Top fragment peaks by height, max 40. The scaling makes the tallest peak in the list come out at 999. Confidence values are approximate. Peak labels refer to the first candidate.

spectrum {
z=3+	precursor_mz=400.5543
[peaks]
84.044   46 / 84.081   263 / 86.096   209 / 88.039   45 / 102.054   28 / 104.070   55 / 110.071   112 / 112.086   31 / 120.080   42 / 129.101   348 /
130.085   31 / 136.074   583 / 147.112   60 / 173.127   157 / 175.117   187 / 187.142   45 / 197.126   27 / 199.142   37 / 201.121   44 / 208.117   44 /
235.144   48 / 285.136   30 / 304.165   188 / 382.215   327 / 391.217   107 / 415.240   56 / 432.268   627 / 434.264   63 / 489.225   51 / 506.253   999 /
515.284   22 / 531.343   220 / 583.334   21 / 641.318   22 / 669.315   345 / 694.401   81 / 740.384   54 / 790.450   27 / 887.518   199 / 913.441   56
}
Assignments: 175.117 [y1] | 304.165 [y2] | 432.268 [y3] | 531.343 [y4] | 694.401 [y5] | 391.217 [b3] | 506.253 [b4] | 669.315 [b5] | 415.240 [y3-NH3] | 208.117 [y3-NH3++] | 489.225 [b4-NH3] | 641.318 [a5] | 84.044 [immonium E-H2O] | 84.081 [immonium K-NH3] | 88.039 [immonium D] | 136.074 [immonium Y]
Assignment: RAYDYVKER, probability 99%
Modifications: none
Chemical formula: C53H82N16O16
Calculated mass: 1198.6095 Da
Protein: Protein phosphatase Slingshot homolog 2 (SSH2, Q76I76)
Taxon: Homo sapiens
Neutral mass: 1198.641 Da

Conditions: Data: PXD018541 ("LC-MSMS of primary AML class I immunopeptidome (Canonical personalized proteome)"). The sample derives from Homo sapiens. Experimental condition: material: leukemic blasts; clinical group: acute myeloid leukemia; extract: MHC class I peptides. No digest: the peptides were measured without adding a protease. Instrument = Q Exactive HF.